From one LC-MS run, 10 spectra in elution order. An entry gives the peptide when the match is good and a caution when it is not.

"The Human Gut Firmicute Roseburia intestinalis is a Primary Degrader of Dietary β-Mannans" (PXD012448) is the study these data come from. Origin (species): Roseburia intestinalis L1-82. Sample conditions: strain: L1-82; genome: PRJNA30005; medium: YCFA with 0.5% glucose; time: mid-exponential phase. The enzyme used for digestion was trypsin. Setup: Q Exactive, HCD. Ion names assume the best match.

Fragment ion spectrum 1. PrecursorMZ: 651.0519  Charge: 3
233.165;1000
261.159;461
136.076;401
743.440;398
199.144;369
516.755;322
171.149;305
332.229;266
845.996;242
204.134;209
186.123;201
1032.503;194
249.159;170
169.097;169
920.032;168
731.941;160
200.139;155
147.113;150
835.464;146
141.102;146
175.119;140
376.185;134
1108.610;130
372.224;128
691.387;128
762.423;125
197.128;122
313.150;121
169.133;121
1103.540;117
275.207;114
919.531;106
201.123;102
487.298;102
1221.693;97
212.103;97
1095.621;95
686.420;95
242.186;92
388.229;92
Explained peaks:
* 204.13 = y1+ +K[Carbamidomethyl]
* 332.23 = y2+ +K
* 743.44 = y6+
* 372.22 = y6++
* 1108.61 = y9+ +HDI
* 1221.69 = y10+ +L
* 731.94 = y12++ +LK
* 846.00 = y14++ +LD
* 919.53 = y15++ +F
* 261.16 = b2+ +IF
* 1095.62 = b9+
* 186.12 = y1-H2O+
* 233.17 = a2+
* 201.12 = int TV
* 212.10 = int PN
* 242.19 = int LK
* 313.15 = int PNT
* 376.19 = int FLD
* 920.03 = y15++ 13C
Top candidate: IFLDLKLHDIPNTVKK[Carbamidomethyl]
Reliability: tentative, 45%
Other candidates: IFLDLKLHDIPNTVK[Carbamidomethyl]K [doubtful, 25%]
Too few site-determining ions to place the modification firmly.
Precursor neutral mass: 1950.134 Da

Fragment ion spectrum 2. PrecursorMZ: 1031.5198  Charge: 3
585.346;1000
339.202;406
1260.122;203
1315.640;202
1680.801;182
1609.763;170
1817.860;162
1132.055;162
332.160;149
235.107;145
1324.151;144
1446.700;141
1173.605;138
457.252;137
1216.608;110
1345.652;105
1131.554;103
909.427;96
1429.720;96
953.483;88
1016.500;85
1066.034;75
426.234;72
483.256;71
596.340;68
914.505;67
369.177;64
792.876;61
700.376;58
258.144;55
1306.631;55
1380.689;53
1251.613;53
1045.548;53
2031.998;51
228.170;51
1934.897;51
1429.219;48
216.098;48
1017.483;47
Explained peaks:
* 585.35 = y5+
* 700.38 = y6+ +D
* 914.51 = y8+ +TL
* 1045.55 = y9+ +M
* 1173.61 = y10+ +Q
* 1345.65 = y12+ +GD
* 1446.70 = y13+ +T
* 1609.76 = y14+ +Y
* 1680.80 = y15+ +A
* 1817.86 = y16+ +H
* 909.43 = y16++
* 2032.00 = y18+ +TI
* 1016.50 = y18++
* 1066.03 = y19++ +V
* 1131.55 = y20++ +M
* 1216.61 = y22++ +GI
* 1260.12 = y23++ +S
* 1324.15 = y24++ +Q
* 1380.69 = y25++ +I
* 1429.22 = y26++ +P
* 235.11 = b2+ +YA
* 332.16 = b3+ +P
* 1251.61 = y23-NH3++
* 1315.64 = y24-NH3++
* 216.10 = int QS
* 258.14 = int SGI
* 339.20 = int PIQ
* 426.23 = int PIQS
* 483.26 = int PIQSG
* 596.34 = int PIQSGI
* 1132.06 = y20++ 13C
* 1429.72 = y26++ 13C
Top candidate: YAPIQSGIMVTIHAYTGDQMTLDGPQRK picked at isotope +1
Reliability: confident, 99%
Other candidates: none found
Matched intensity: 89%
Precursor neutral mass: 3091.538 Da (M+1 peak)
Residues the ladder does not order: Y1-A2, G7-I8, T11-I12, G17-D18, T21-L22, G24-K28

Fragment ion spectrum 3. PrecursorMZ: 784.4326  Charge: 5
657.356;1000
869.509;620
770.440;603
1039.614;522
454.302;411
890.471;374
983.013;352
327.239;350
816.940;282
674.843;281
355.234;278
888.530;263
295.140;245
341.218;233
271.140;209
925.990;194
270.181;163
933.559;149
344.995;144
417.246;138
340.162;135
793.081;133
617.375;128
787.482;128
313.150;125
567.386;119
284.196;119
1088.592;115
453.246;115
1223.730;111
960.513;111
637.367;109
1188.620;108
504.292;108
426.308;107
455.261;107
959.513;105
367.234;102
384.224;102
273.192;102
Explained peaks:
* 417.25 = y4+
* 959.51 = y9+
* 816.94 = y15++
* 890.47 = y16++ +F
* 925.99 = y17++ +A
* 983.01 = y18++ +N
* 1188.62 = y22++
* 1088.59 = y31+++
* 384.22 = b4+
* 455.26 = b5+ +A
* 637.37 = b7-H2O+
* 270.18 = int VVA
* 271.14 = int AQA
* 284.20 = int LGL
* 295.14 = int PQS-H2O
* 313.15 = int PQS
* 367.23 = int PVVA
* 504.29 = int PVVAH
* 617.38 = int PVVAHL
* 960.51 = y9+ 13C
Top candidate: AIAQASIPVVAHLGLTPQSVNAFGGFK[Carbamidomethyl]VQGKDIEAAQK
Reliability: doubtful, 25%
Other candidates: AIAQASIPVVAHLGLTPQSVNAFGGFKVQGK[Carbamidomethyl]DIEAAQK [doubtful, 10%]
Too few site-determining ions to place the modification firmly.
Precursor neutral mass: 3917.127 Da

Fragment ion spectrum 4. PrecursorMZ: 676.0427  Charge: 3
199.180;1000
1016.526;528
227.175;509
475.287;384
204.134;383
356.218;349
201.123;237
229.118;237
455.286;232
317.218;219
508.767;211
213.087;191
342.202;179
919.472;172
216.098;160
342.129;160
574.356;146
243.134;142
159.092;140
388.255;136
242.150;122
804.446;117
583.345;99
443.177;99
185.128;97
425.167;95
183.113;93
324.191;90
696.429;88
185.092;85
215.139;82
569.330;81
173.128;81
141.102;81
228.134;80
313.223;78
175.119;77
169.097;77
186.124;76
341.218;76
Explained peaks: -
Top candidate: none found
Precursor neutral mass: 2025.106 Da

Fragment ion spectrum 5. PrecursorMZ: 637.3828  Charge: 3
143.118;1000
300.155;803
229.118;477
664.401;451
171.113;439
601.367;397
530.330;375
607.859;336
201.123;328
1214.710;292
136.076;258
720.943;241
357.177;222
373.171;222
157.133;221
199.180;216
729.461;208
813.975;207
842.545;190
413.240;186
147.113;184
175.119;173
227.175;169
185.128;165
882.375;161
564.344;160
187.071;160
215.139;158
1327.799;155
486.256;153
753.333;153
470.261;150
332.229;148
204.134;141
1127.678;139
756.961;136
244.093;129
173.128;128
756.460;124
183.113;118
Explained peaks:
* 147.11 = y1+ +K
* 332.23 = y2+ +K[Carbamidomethyl]
* 530.33 = y4+ +PT
* 601.37 = y5+ +A
* 729.46 = y6+ +K
* 842.55 = y7+ +L
* 1127.68 = y10+ +GDI
* 564.34 = y10++
* 1214.71 = y11+ +S
* 607.86 = y11++
* 1327.80 = y12+ +L
* 664.40 = y12++
* 720.94 = y13++ +I
* 756.46 = y14++ +A
* 813.98 = y15++ +D
* 171.11 = b2+ +GI
* 470.26 = b5+ +IDA
* 143.12 = a2+
* 157.13 = int AI-CO
* 173.13 = int LS-CO
* 183.11 = int LS-H2O
* 185.13 = int AI
* 187.07 = int DA
* 199.18 = int II-CO
* 201.12 = int LS
* 227.18 = int II
* 229.12 = int ID
* 300.16 = int IDA
* 373.17 = int LSGD
* 413.24 = int IIDA
* 756.96 = y14++ 13C
Top candidate: GIIDAILSGDILKAPTK[Carbamidomethyl]K
Reliability: tentative, 55%
Other candidates: GIIDAILSGDILKAPTKK[Carbamidomethyl] [doubtful, 15%]
Too few site-determining ions to place the modification firmly.
Precursor neutral mass: 1909.127 Da

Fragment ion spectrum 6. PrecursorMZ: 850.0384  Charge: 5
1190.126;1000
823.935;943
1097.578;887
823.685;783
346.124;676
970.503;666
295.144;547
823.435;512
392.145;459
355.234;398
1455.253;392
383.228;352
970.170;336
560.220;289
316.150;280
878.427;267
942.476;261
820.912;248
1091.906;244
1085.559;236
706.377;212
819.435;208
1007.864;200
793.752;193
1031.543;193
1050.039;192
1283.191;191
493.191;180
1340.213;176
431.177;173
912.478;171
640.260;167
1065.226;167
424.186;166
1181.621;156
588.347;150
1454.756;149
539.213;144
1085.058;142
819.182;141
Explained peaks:
* 706.38 = y11++
* 820.91 = y13++ +ND
* 878.43 = y14++ +D
* 942.48 = y15++ +K
* 1085.06 = y18++ +ATI
* 1190.13 = y20++ +PI
* 793.75 = y20+++
* 1454.76 = y25++
* 970.17 = y25+++
* 1007.86 = y26+++ +I
* 1031.54 = y27+++ +A
* 1065.23 = y28+++ +T
* 1097.58 = y29+++ +P
* 316.15 = b3+ +DVT
* 431.18 = b4+ +D
* 560.22 = b5+ +E
* 1181.62 = y20-NH3++
* 346.12 = int TDE
* 383.23 = int PTAI
* 392.15 = int DEF
* 424.19 = int EFF
* 493.19 = int TDEF
* 539.21 = int DEFF
* 970.50 = y25+++ 13C
* 1085.56 = y18++ 13C
* 1455.25 = y25++ 13C
Top candidate: DVTDEFFVPTAITENGKPIATIKDNDTVIFFNFRPDR picked at isotope +3
Reliability: tentative, 55%
Other candidates: DVTDEFFVPTAITEN[Deamidated]GKPIATIKDNDTVIFFNFRPDR picked at isotope +2 [doubtful, 30%]
The extra dalton could be deamidation or an isotope peak.
Precursor neutral mass: 4245.156 Da (M+3 peak)

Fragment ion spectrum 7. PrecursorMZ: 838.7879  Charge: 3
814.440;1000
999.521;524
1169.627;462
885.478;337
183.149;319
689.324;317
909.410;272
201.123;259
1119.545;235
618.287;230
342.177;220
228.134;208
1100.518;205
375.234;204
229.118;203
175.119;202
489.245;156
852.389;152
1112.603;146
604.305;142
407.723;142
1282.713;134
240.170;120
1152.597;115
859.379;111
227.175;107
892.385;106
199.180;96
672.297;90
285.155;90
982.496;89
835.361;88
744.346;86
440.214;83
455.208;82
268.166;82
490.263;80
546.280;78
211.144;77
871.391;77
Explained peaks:
* 175.12 = y1+ +R
* 375.23 = y3+ +LS
* 490.26 = y4+ +D
* 604.31 = y5+ +N
* 814.44 = y7+ +PI
* 407.72 = y7++
* 885.48 = y8+ +A
* 999.52 = y9+ +N
* 1112.60 = y10+ +L
* 1169.63 = y11+ +G
* 1282.71 = y12+ +L
* 228.13 = b2+ +[Carbamidomethyl]-LG
* 342.18 = b3+ +N
* 489.25 = b4+ +F
* 618.29 = b5+ +E
* 689.32 = b6+ +A
* 852.39 = b7+ +Y
* 909.41 = b8+ +G
* 1119.55 = b10+ +PI
* 982.50 = y9-NH3+
* 1152.60 = y11-NH3+
* 672.30 = b6-NH3+
* 835.36 = b7-NH3+
* 892.39 = b8-NH3+
* 183.15 = int PI-CO
* 199.18 = int IL-CO
* 201.12 = int LS
* 211.14 = int PI
* 227.18 = int IL
* 229.12 = int DL
* 268.17 = int GPI
* 285.16 = int GLN
* 440.21 = int PIND
Top candidate: [Carbamidomethyl]-LGNFEAYGPILLGLNAPINDLSR
Reliability: leaning, 70%
Other candidates: none found
Precursor neutral mass: 2513.342 Da

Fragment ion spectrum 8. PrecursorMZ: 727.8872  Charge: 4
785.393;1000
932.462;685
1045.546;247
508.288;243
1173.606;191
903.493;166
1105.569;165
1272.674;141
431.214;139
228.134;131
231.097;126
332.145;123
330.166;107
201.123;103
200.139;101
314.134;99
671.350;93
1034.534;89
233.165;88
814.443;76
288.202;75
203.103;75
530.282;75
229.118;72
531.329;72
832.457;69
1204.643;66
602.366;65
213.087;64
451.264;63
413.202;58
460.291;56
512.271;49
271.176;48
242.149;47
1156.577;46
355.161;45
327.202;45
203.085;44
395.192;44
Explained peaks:
* 288.20 = y2+ +IR
* 451.26 = y3+ +Y
* 508.29 = y4+ +G
* 671.35 = y5+ +Y
* 785.39 = y7+ +GG
* 932.46 = y8+ +F
* 1045.55 = y9+ +L
* 1173.61 = y10+ +Q
* 1272.67 = y11+ +V
* 200.14 = b2+ +AK
* 460.29 = b4+ +LF
* 531.33 = b5+ +A
* 602.37 = b6+ +A
* 832.46 = b8+ +ET
* 903.49 = b9+ +A
* 1034.53 = b10+ +M
* 1105.57 = b11+ +A
* 1204.64 = b12+ +V
* 271.18 = y2-NH3+
* 1156.58 = y10-NH3+
* 814.44 = b8-H2O+
* 201.12 = int VT
* 203.09 = int AM
* 203.10 = int TT
* 213.09 = int ET-H2O
* 228.13 = int VQ
* 229.12 = int EV
* 231.10 = int ET
* 242.15 = int QL
* 314.13 = int TTE-H2O
* 327.20 = int VVQ
* 330.17 = int TEV
* 332.15 = int TTE
* 431.21 = int VTTE
Top candidate: AKLFAAETAMAVTTEVVQLFGGYGYIR picked at isotope +2
Reliability: confident, 99%
Other candidates: none found
Matched intensity: 93%
Precursor neutral mass: 2907.520 Da (M+2 peak)
Residues the ladder does not order: A1-K2, L3-F4, E7-T8, T13-V16, I26-R27

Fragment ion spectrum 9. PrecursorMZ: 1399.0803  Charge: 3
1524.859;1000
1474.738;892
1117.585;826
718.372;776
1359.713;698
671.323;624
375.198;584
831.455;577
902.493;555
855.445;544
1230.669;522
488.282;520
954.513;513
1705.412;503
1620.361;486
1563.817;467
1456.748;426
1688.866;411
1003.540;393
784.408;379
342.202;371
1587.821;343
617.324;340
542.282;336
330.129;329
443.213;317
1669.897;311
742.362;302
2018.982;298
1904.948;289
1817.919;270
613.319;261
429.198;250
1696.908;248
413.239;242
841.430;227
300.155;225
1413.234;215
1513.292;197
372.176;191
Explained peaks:
* 375.20 = y3+ +EAR
* 488.28 = y4+ +I
* 617.32 = y5+ +E
* 718.37 = y6+ +T
* 831.46 = y7+ +L
* 902.49 = y8+ +A
* 1003.54 = y9+ +T
* 1117.59 = y10+ +N
* 1230.67 = y11+ +L
* 1359.71 = y12+ +E
* 1474.74 = y13+ +D
* 1587.82 = y14+ +L
* 1688.87 = y15+ +T
* 1817.92 = y16+ +E
* 1904.95 = y17+ +S
* 2018.98 = y18+ +N
* 1413.23 = y26++
* 1456.75 = y27++ +S
* 1513.29 = y28++ +I
* 1563.82 = y29++ +T
* 1620.36 = y30++ +L
* 1669.90 = y31++ +V
* 1705.41 = y32++ +A
* 342.20 = b3+ +LEV
* 413.24 = b4+ +A
* 542.28 = b5+ +E
* 671.32 = b6+ +E
* 784.41 = b7+ +I
* 855.45 = b8+ +A
* 954.51 = b9+ +V
* 1524.86 = b14+
* 1696.91 = y32-NH3++
* 300.16 = int EVA
* 330.13 = int AEE
* 372.18 = int EEI
* 429.20 = int EVAE
* 443.21 = int AEEI
Top candidate: LEVAEEIAVLTISRPAALNALNSETLDELNTALTEIEAR picked at isotope +2
Reliability: confident, 99%
Other candidates: none found
Matched intensity: 95%
Precursor neutral mass: 4194.219 Da (M+2 peak)
Residues the ladder does not order: L1-V3, P15-L21, E37-R39

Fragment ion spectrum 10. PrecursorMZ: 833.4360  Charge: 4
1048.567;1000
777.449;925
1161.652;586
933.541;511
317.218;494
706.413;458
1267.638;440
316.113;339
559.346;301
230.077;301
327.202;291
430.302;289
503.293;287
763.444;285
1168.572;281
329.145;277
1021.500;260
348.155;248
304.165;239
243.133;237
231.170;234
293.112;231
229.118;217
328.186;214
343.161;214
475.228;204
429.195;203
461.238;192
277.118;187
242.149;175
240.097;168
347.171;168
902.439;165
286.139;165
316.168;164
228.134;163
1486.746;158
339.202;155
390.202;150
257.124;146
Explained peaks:
* 317.22 = y3+ +LGK
* 430.30 = y4+ +L
* 559.35 = y5+ +E
* 706.41 = y6+ +F
* 777.45 = y7+ +A
* 933.54 = y9+ +GV
* 1048.57 = y10+ +D
* 1161.65 = y11+ +L
* 316.17 = b3+ +MAL
* 1021.50 = b9+
* 1168.57 = b10+ +F
* 1267.64 = b11+ +V
* 228.13 = int QV
* 229.12 = int LD
* 230.08 = int DN
* 243.13 = int LE
* 257.12 = int QQ
* 277.12 = int FE
* 286.14 = int LDG
* 293.11 = int EY
* 304.17 = int GVF
* 327.20 = int NVL
* 328.19 = int VLD
* 329.15 = int VDN
* 343.16 = int QVD
* 347.17 = int FAQ
* 348.16 = int AFE
* 390.20 = int FEL
* 461.24 = int AFEL
* 475.23 = int FAQQ
Top candidate: MALEEYKGVFVFAQQVDNVLDGVAFELLGK picked at isotope +1
Reliability: leaning, 80%
Other candidates: MALEEYKGVFVFAQQVDN[Deamidated]VLDGVAFELLGK [doubtful, 5%]
The extra dalton could be deamidation or an isotope peak.
Precursor neutral mass: 3329.715 Da (M+1 peak)